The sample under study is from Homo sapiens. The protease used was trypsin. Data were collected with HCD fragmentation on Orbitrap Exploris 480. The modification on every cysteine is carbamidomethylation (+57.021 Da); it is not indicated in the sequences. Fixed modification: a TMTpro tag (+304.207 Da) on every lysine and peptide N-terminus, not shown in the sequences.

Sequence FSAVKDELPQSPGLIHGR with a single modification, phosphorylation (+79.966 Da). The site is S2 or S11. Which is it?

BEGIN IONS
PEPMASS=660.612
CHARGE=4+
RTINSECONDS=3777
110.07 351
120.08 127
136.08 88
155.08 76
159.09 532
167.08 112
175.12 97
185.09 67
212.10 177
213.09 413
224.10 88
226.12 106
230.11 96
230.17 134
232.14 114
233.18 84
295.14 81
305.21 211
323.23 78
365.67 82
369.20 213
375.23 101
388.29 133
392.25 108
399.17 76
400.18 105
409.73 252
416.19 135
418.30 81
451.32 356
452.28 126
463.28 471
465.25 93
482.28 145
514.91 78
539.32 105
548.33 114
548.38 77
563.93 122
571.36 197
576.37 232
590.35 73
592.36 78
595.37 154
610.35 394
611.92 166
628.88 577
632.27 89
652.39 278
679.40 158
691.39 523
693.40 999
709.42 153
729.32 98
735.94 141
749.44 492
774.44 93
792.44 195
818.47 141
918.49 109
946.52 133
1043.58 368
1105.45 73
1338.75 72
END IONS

The ions b3 at 610.35, b6++ at 628.88 and b7++ at 693.40 fit S11 and not S2. FSAVKDELPQS[Phospho]PGLIHGR, modified at S11.

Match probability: 99%
Peak identities:
m/z 175.12: y1 +R
m/z 232.14: y2 +G
m/z 369.20: y3 +H
m/z 482.28: y4 +I
m/z 595.37: y5 +L
m/z 652.39: y6 +G
m/z 749.44: y7 +P
m/z 375.23: y7++
m/z 452.28: b1 +F
m/z 539.32: b2 +S
m/z 610.35: b3 +A
m/z 709.42: b4 +V
m/z 571.36: b5++ +K
m/z 628.88: b6++ +D
m/z 693.40: b7++ +E
m/z 465.25: y4-NH3
m/z 818.47: y8-H3PO4
m/z 409.73: y8-H3PO4++
m/z 946.52: y9-H3PO4
m/z 1043.58: y10-H3PO4
m/z 155.08: internal PG
m/z 226.12: internal PQ
m/z 110.07: imm H
m/z 120.08: imm F
m/z 305.21: intact tag